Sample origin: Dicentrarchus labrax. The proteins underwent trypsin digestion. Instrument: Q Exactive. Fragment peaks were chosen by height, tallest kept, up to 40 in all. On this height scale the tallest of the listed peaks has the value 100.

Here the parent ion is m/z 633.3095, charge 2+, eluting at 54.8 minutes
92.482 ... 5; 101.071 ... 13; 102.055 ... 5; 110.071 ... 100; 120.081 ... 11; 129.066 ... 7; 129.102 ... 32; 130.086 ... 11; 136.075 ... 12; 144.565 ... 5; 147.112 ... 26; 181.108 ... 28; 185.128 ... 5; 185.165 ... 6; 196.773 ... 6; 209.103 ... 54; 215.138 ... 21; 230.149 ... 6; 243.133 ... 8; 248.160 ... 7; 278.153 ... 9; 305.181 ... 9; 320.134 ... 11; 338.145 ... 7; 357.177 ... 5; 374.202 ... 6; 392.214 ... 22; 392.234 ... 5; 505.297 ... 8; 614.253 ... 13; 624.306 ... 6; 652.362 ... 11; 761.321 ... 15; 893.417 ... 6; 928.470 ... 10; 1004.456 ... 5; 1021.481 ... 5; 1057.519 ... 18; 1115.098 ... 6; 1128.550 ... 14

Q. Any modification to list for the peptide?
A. Negative.

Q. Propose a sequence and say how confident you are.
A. HAEFEFISGTK (99%)

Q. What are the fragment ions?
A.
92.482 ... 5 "?"; 101.071 ... 13 "?"; 102.055 ... 5 "imm. E"; 110.071 ... 100 "imm. H"; 120.081 ... 11 "imm. F"; 129.066 ... 7 "?"; 129.102 ... 32 "y1-H2O"; 130.086 ... 11 "y1-NH3"; 136.075 ... 12 "?"; 144.565 ... 5 "?"; 147.112 ... 26 "y1"; 181.108 ... 28 "a2"; 185.128 ... 5 "?"; 185.165 ... 6 "?"; 196.773 ... 6 "?"; 209.103 ... 54 "b2"; 215.138 ... 21 "?"; 230.149 ... 6 "y2-H2O"; 243.133 ... 8 "?"; 248.160 ... 7 "y2"; 278.153 ... 9 "?"; 305.181 ... 9 "y3"; 320.134 ... 11 "b3-H2O"; 338.145 ... 7 "b3"; 357.177 ... 5 "?"; 374.202 ... 6 "y4-H2O"; 392.214 ... 22 "y4"; 392.234 ... 5 "?"; 505.297 ... 8 "y5"; 614.253 ... 13 "b5"; 624.306 ... 6 "p-H2O 2+"; 652.362 ... 11 "y6"; 761.321 ... 15 "b6"; 893.417 ... 6 "?"; 928.470 ... 10 "y8"; 1004.456 ... 5 "?"; 1021.481 ... 5 "?"; 1057.519 ... 18 "y9"; 1115.098 ... 6 "?"; 1128.550 ... 14 "y10"